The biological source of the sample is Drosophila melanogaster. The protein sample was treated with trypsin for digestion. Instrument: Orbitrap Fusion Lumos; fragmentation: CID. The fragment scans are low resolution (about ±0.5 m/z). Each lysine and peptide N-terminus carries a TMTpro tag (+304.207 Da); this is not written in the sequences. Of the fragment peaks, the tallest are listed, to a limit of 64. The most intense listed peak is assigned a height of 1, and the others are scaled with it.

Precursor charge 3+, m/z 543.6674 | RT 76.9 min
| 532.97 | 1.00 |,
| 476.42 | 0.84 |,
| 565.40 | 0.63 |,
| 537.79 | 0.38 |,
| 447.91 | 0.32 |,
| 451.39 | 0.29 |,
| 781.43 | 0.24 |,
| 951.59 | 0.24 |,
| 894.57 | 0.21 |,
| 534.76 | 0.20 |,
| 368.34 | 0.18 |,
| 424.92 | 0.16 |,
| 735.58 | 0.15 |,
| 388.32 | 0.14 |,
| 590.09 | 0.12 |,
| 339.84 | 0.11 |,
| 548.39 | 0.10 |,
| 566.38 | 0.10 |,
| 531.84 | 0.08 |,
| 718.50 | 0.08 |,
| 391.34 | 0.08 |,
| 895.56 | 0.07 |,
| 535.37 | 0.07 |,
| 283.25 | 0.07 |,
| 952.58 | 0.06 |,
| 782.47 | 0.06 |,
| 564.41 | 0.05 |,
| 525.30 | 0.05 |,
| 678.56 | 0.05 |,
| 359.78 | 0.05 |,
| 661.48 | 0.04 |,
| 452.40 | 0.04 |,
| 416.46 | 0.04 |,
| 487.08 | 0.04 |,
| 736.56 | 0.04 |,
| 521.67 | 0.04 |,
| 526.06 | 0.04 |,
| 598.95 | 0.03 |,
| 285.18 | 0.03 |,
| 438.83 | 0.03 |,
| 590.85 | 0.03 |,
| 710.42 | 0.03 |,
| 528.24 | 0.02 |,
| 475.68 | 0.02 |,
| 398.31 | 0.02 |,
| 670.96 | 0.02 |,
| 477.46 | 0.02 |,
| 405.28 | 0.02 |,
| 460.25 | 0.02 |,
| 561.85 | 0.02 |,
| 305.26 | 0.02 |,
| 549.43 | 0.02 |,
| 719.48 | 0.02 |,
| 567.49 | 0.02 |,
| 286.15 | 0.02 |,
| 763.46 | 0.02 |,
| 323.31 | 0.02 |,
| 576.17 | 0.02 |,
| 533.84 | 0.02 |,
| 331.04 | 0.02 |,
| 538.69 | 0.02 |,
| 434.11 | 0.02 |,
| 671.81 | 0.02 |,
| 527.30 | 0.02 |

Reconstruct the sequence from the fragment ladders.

Precursor: m/z 543.6674; charge: 3+; neutral mass: 1627.980 Da.

The y series goes from the C-terminus, and its starting value is water plus a proton (19.018):
y1 451.39: +432.37 = K(+304.21)
y2 565.40: +114.01 = N
y3 678.56: +113.16 = L/I
y4 735.58: +57.02 = G
The last y ion falls 893.41 short of MH+, which corresponds to a gap of unknown composition

Starting from a proton (1.007), the b series reads from the N-terminus:
b? 710.42: +709.41 = a gap of unknown composition
b? 781.43: +71.01 = A
b? 894.57: +113.14 = L/I
b? 951.59: +57.02 = G
Step from the final b ion to the whole peptide (MH+ - H2O): 659.39 = a gap of unknown composition

Sequence with mass gaps: {709.41}ALGLNK. Mass does not tell L from I, so L stands for either.

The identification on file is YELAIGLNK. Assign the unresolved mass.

The gap of 709.41 is [TMTpro]-YEL, calculated 709.397.
Total: 1627.979 Da calculated, 1627.980 Da from the precursor.

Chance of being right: 99%
Fragment annotation:
- y2++, 283.25
- y3++, 339.84
- y4++, 368.34
- b4++, 391.34
- y5++, 424.92
- b5-H2O++, 438.83
- b5++, 447.91
- y1, 451.39
- y1 isotope, 452.40
- b6++, 476.42
- b7++, 532.97
- p-H2O+++, 537.79
- y2-NH3, 548.39
- y2-NH3 isotope, 549.43
- y2, 565.40
- y2 isotope, 566.38
- b8++, 590.09
- y3-NH3, 661.48
- y3, 678.56
- b3, 710.42
- y4-NH3, 718.50
- y4-NH3 isotope, 719.48
- y4, 735.58
- y4 isotope, 736.56
- b4, 781.43
- b4 isotope, 782.47
- b5, 894.57
- b5 isotope, 895.56
- b6, 951.59
- b6 isotope, 952.58